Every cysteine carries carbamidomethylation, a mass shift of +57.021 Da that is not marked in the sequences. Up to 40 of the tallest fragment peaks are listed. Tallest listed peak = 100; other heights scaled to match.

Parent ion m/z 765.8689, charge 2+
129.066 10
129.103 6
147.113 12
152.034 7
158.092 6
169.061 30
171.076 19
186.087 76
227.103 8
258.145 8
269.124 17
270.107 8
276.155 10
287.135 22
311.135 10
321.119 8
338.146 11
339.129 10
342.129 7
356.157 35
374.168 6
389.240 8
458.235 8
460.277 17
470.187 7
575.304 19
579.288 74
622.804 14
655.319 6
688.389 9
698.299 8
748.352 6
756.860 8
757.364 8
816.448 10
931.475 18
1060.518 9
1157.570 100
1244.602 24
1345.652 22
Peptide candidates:
1) GQTSPEDQIDALEK - confident, 99%
Mods: none
Elemental formula: C63H103N17O27
Calculated mass: 1529.7209 Da
Mass error: +1.5 ppm
Share of listed intensity explained: 86%
Protein's organism: Burkholderia thailandensis
Measured neutral mass: 1529.723 Da
Order not fixed by the main ion series: G1-Q2
Peak identities: y1-H2O = 129.103; y1 = 147.113; a2 = 158.092; b2-NH3 = 169.061; b2 = 186.087; int PE = 227.103; y2-H2O = 258.145; b3-H2O = 269.124; b3-NH3 = 270.107; y2 = 276.155; b3 = 287.135; int PED = 342.129; b4-H2O = 356.157; b4 = 374.168; y3 = 389.240; y4 = 460.277; int PEDQ = 470.187; y5 = 575.304; y10++ = 579.288; y11++ = 622.804; y6 = 688.389; int PEDQID = 698.299; prec-H2O++ = 756.860; prec-H2O++ isotope = 757.364; y7 = 816.448; y8 = 931.475; y9 = 1060.518; y10 = 1157.570; y11 = 1244.602; y12 = 1345.652

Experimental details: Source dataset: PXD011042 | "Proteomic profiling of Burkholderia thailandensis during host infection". The study covers Homo sapiens and Burkholderia thailandensis. The study applies BONCAT labelling (azidonorleucine incorporated through an engineered methionyl-tRNA synthetase, then biotin click chemistry and streptavidin enrichment) to Burkholderia thailandensis. It profiles the bacterial proteome during infection of A549 human lung epithelial cells and compares it with bacterial monoculture in LB. Input lysates and enriched eluates were analysed, with three biological replicates per condition for the quantitative comparison. Sample details: extract: total lysate (input); fraction: gel band 10. For digestion, trypsin was used. The instrument used was Q Exactive.